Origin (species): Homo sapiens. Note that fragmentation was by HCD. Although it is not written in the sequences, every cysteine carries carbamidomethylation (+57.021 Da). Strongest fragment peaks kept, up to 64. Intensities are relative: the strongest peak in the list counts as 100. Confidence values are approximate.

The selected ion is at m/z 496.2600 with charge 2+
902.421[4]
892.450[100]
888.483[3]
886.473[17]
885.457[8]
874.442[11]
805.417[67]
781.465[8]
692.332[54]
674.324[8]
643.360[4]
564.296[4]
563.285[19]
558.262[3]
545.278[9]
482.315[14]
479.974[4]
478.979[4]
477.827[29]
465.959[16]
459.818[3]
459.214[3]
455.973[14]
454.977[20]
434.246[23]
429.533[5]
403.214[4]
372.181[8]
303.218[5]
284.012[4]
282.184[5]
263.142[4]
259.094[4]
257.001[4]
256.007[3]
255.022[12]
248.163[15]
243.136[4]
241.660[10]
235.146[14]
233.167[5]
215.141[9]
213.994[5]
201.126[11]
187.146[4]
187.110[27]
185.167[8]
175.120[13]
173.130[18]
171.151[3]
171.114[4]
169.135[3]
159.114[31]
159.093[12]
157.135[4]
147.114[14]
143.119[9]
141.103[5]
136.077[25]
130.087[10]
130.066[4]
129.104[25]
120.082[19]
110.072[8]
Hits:
1. VSLEEWTK, probability 99%
Chemical formula: C45H70N10O15
Cleavages seen: 7 of 7
Protein: TBC1 domain family member 15 (TBC1D15, Q8TC07)
Neutral mass: 990.505 Da
Order not fixed by the main ion series: none
Fragment matches:
147.114: y1
248.163: y2
434.246: y3
563.285: y4
692.332: y5
805.417: y6
403.214: y6^2
892.450: y7
187.110: b2
129.104: y1-18
130.087: y1-17
545.278: y4-18
674.324: y5-18
874.442: y7-18
282.184: b3-18
159.114: a2
173.130: internal SL-28
201.126: internal SL
215.141: internal LE-28
243.136: internal LE
259.094: internal EE
372.181: internal LEE
459.214: internal SLEE
558.262: internal LEEW
159.093: Imm-W